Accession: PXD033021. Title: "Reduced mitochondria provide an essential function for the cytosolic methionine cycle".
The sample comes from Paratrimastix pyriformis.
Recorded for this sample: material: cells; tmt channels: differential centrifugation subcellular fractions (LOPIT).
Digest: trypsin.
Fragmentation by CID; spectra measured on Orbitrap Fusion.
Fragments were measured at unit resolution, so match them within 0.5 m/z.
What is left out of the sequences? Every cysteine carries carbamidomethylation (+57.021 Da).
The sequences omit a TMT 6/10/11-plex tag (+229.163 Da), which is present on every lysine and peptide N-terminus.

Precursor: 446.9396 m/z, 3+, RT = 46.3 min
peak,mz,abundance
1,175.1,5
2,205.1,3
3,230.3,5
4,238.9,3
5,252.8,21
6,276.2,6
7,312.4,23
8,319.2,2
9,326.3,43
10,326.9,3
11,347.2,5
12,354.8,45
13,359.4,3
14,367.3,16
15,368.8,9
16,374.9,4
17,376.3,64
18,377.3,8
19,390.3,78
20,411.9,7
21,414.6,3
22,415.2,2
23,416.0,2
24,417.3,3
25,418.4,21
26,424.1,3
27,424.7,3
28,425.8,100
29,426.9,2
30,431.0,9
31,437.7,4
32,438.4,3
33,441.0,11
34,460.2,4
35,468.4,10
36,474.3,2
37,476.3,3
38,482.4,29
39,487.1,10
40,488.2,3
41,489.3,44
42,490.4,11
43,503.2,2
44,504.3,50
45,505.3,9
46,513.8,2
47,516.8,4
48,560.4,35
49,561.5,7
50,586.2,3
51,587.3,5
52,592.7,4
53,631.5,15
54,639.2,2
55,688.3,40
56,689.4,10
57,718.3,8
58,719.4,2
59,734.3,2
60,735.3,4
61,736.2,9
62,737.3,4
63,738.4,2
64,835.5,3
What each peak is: b6++ 425.8, b5++ 390.3, y1+ 376.3, b2+ 504.3, b4++ 354.8, y2+ 489.3, b3++ 326.3, y5+ 688.3, y3+ 560.4, b7++ 482.4, b2++ 252.8, y6++ 418.4, b1+ 367.3, y4+ 631.5, y2+ iso1 490.4, p-H2O+++ 441.0, y5+ iso1 689.4, y7++ 487.1, b2+ iso1 505.3, y1+ iso1 377.3, y3+ iso1 561.5, y6+ 835.5, a2+ 476.3
First choice: HHFGAALK
Estimated confidence: secure
Modified residues: only the fixed ones
Monoisotopic mass: 1337.7974 Da
Cleavages seen: 7 of 7
Organism: Paratrimastix pyriformis
Neutral mass: 1337.797 Da